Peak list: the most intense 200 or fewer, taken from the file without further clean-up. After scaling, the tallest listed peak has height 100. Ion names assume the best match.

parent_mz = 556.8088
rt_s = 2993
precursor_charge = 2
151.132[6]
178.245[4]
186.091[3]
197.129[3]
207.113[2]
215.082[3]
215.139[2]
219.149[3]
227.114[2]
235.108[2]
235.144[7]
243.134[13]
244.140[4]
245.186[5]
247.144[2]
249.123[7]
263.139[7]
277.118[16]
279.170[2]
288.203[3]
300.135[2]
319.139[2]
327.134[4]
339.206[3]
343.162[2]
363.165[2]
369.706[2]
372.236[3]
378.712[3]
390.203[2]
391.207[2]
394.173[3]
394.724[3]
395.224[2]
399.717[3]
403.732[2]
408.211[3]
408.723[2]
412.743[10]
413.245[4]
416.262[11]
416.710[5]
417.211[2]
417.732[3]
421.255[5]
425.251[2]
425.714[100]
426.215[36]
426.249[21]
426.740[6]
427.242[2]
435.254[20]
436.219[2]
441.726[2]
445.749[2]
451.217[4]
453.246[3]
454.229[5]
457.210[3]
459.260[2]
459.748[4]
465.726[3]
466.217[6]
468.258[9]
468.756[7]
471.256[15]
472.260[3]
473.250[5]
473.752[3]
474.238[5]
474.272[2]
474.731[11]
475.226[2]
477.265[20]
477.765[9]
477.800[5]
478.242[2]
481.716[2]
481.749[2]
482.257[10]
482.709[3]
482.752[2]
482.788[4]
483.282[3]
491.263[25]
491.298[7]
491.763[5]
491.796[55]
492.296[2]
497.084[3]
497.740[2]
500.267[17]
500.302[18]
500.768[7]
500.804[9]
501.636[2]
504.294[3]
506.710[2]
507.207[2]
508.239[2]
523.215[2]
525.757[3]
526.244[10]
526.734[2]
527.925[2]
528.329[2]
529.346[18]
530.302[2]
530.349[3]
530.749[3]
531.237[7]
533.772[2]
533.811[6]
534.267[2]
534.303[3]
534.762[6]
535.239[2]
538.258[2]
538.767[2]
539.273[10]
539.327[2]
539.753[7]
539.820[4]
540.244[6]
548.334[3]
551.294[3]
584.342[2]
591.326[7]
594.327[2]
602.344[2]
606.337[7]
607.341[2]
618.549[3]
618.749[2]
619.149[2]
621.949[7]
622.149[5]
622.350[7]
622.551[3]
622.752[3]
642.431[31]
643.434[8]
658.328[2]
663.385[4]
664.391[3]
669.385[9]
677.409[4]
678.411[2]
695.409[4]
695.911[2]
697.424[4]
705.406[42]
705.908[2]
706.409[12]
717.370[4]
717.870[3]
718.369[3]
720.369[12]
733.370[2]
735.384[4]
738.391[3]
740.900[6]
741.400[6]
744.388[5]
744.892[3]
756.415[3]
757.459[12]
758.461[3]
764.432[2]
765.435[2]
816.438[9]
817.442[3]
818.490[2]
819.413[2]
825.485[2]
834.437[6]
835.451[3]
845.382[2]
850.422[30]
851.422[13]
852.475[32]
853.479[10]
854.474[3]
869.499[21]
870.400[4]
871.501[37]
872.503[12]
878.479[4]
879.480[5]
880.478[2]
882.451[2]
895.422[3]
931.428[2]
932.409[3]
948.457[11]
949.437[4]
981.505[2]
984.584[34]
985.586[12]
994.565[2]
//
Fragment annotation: 408.211 [y3 +FEL] | 372.236 [b3 +SRK] | 606.337 [b5 +SF] | 705.406 [b6 +V] | 852.475 [b7 +F] | 426.740 [b7 2+] | 491.263 [b8 2+ +E] | 243.134 [y2-H2O] | 390.203 [y3-H2O] | 504.294 [y8-H2O 2+] | 227.114 [b2-NH3] | 835.451 [b7-NH3] | 417.732 [b7-H2O 2+] | 482.257 [b8-H2O 2+] | 677.409 [a6] | 244.140 [y2-H2O isotope] | 427.242 [b7 2+ isotope] | 491.763 [b8 2+ isotope] | 607.341 [b5 isotope] | 678.411 [a6 isotope] | 706.409 [b6 isotope] | 853.479 [b7 isotope]
Best candidate: SRKSFVFEL
Est. probability: 90%
Mods: none
Chemical formula: C52H81N13O14
Theoretical neutral mass: 1111.6026 Da
Error: +0.4 ppm
Backbone bonds with an ion: 5 of 8
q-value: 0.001
From protein: Protein Daple (CCDC88C, Q9P219)
Apparently also in the isolation window: KLNDLIQRL, 2+, precursor 556.84. Ions: 288.203 [y2] | 416.262 [y3] | 471.256 [b4] | 529.346 [y4] | 584.342 [b5] | 642.431 [y5] | 697.424 [b6] | 757.459 [y6] | 825.485 [b7] | 871.501 [y7] | 984.584 [y8]

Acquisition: This sample is of Homo sapiens origin. Conditions of this sample: material: CD34-enriched hematopoietic progenitor cells from mobilized blood; clinical group: benign (no hematological malignancy); extract: HLA class I peptides (W6/32 immunoaffinity); method: nano-LC-MS/MS, Orbitrap Fusion Lumos, CID, positive. Data were acquired on peptides that had not been treated with a protease. Fragmentation by CID.